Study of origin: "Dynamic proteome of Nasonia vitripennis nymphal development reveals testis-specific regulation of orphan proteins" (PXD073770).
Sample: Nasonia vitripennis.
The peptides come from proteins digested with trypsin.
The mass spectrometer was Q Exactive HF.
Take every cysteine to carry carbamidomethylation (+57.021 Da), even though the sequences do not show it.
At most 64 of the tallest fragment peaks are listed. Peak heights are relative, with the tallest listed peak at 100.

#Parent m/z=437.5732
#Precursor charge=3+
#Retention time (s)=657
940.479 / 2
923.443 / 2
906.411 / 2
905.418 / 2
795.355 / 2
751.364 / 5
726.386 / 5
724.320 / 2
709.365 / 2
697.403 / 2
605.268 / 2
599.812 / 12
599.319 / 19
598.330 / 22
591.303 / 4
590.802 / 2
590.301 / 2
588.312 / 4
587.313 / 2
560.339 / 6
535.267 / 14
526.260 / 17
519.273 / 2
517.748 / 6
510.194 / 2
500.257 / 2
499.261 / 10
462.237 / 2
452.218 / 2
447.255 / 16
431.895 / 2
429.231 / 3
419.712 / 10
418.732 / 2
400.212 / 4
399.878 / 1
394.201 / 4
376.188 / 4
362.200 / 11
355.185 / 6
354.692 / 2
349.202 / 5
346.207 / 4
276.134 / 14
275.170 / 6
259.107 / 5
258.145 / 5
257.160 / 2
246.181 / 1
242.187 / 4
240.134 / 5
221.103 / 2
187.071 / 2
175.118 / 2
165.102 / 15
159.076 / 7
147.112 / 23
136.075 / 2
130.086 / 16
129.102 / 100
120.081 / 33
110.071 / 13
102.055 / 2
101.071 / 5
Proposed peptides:
* LKEENHLTAQK (high)
Calculated monoisotopic mass: 1309.6990 Da
Share of listed intensity explained: 57%
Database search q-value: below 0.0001
Identified fragments:
  101.071 imm(Q)
  102.055 imm(E)
  110.071 imm(H)
  129.102 y1-H2O+
  130.086 y1-NH3+
  147.112 y1+
  242.187 b2+
  257.160 y2-H2O+
  258.145 y2-NH3+
  275.170 y2+
  346.207 y3+
  349.202 y6++
  376.188 b6++
  399.878 y10+++
  431.895 prec-NH3+++
  447.255 y4+
  462.237 y8-NH3++
  510.194 internal EENH
  526.260 y9-H2O++
  535.267 y9++
  560.339 y5+
  590.301 y10-H2O++
  590.802 y10-NH3++
  599.319 y10++
  697.403 y6+
  751.364 b6+
  923.443 y8-NH3+
  940.479 y8+